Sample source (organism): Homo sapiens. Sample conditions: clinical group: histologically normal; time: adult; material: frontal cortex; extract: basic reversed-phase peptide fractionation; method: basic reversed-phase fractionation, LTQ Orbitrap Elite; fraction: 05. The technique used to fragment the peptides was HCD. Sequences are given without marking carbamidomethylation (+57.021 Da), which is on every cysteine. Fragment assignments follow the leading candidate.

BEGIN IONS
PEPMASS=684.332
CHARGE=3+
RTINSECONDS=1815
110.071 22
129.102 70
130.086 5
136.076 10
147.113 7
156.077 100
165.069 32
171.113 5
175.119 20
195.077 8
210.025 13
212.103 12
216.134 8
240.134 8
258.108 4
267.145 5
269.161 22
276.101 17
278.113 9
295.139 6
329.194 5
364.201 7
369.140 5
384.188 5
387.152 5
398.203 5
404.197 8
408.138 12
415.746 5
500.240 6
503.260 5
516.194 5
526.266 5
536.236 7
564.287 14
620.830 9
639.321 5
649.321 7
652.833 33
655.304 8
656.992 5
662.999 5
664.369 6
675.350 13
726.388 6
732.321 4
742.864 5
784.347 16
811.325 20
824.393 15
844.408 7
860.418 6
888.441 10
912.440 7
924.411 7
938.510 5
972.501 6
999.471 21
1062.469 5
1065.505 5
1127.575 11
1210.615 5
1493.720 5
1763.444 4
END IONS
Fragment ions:
156.077	y1
269.161	y2
398.203	y3
526.266	y4
655.304	y5
784.347	y6
912.440	y7
999.471	y8
500.240	y8++
1127.575	y9
564.287	y9++
620.830	y10++
742.864	y12++
824.393	y13++
888.441	y14++
276.101	b2
404.197	b3
811.325	b6
924.411	b7
212.103	b2-CH4SO
503.260	b4-CH4SO
860.418	b7-CH4SO
662.999	p-CH4SO+++
216.134	internal-KS
258.108	internal-EQ
369.140	internal-EEQ-H2O
387.152	internal-EEQ
408.138	internal-YED
516.194	internal-EEQE
536.236	internal-KYED
110.071	imm H
136.076	imm Y
Assignment: M(+15.99)QKYEDIKSKEEQELH
Confidence in the match: firm
Not ruled out: none
Theoretical neutral mass: 2049.9677 Da | Explained intensity: 56% | Protein: Neuronal membrane glycoprotein M6-a (GPM6A, P51674) | Residues: 248-263 | Organism: Homo sapiens | Neutral mass: 2049.974 Da